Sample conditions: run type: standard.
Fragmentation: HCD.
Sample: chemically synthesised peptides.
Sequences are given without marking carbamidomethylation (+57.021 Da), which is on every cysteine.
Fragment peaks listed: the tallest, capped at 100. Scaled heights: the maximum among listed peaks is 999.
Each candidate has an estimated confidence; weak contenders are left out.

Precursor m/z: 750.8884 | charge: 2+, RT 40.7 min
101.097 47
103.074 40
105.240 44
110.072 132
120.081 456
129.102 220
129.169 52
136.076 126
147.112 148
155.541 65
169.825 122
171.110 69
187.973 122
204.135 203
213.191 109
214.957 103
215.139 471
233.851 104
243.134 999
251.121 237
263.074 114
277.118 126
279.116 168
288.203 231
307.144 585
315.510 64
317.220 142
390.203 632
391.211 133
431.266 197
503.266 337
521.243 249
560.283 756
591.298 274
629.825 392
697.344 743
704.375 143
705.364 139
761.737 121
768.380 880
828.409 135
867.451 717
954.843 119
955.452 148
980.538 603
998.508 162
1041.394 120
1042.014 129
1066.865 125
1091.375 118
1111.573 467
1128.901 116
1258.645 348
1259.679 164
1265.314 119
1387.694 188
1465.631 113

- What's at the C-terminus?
  That is lysine (K).

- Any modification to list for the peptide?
  No modification to report.

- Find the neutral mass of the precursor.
  It is 1499.762 Da, since (m/z − 1.00728) × 2 gives that value.

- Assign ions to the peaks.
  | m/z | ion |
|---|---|
| 147.112 | y1 |
| 307.144 | y2 |
| 503.266 | y4 |
| 560.283 | y5 |
| 697.344 | y6 |
| 768.380 | y7 |
| 867.451 | y8 |
| 980.538 | y9 |
| 1111.573 | y10 |
| 1258.645 | y11 |
| 629.825 | y11++ |
| 1387.694 | y12 |
| 243.134 | b2 |
| 390.203 | b3 |
| 521.243 | b4 |
| 998.508 | b9 |
| 129.102 | y1-H2O |
| 215.139 | a2 |
| 251.121 | int(FM-CO) |
| 277.118 | int(EF) |
| 279.116 | int(FM) |
| 391.211 | int(HGPV) |
| 110.072 | immonium H |
| 120.081 | immonium F |

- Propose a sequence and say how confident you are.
  #1 LEFMLVAHGPVCK, 0.99

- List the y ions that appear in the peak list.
  y1, y2, y4, y5, y6, y7, y8, y9, y10, y11 and y12.

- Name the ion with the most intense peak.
  m/z 243.134 is identified as b2, representing the first 2 residues (LE), charge 1+.

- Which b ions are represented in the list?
  b2, b3, b4 and b9.

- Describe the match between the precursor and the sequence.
  Taking 750.8887 as the calculated m/z, the error equals -0.4 ppm.